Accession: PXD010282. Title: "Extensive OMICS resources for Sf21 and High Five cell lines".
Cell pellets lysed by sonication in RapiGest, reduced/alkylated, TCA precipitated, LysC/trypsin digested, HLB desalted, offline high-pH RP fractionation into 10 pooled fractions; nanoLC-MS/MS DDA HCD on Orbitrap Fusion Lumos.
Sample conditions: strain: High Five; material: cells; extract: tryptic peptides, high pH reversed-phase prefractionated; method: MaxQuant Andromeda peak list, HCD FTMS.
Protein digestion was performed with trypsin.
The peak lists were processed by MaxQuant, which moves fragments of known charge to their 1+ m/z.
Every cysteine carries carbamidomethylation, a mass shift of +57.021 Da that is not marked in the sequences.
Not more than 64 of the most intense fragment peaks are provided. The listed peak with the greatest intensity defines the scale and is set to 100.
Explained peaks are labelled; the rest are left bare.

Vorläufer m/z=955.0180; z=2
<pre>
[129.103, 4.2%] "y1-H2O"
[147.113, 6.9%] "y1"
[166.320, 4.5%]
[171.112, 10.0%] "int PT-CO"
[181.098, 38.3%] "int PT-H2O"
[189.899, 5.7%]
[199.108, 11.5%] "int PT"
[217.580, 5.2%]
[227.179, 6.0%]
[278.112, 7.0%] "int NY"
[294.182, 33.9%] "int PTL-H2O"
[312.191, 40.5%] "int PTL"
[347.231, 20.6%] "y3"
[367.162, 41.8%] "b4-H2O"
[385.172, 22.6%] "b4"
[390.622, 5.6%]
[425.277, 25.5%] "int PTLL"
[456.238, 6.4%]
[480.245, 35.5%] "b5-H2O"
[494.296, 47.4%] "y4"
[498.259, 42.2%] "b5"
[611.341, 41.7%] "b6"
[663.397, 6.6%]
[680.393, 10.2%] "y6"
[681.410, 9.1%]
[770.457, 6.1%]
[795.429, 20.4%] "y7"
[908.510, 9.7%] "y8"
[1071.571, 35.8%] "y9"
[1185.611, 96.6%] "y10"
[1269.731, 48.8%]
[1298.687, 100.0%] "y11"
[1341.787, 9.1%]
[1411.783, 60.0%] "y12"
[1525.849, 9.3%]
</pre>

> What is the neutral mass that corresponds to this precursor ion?
1908.021 Da, found by subtracting 1.00728 from the m/z and multiplying the difference by 2.

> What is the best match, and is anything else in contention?
ADPTLLINYLDSVFTVK, 99%

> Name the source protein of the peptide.
UDP-N-acetylglucosamine transferase subunit ALG13 (LOC113505829, A0A7E5WWD5, Trichoplusia ni), residues 152 to 168.

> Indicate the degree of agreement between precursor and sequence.
Calculated m/z 955.0195 implies an error of -1.6 ppm.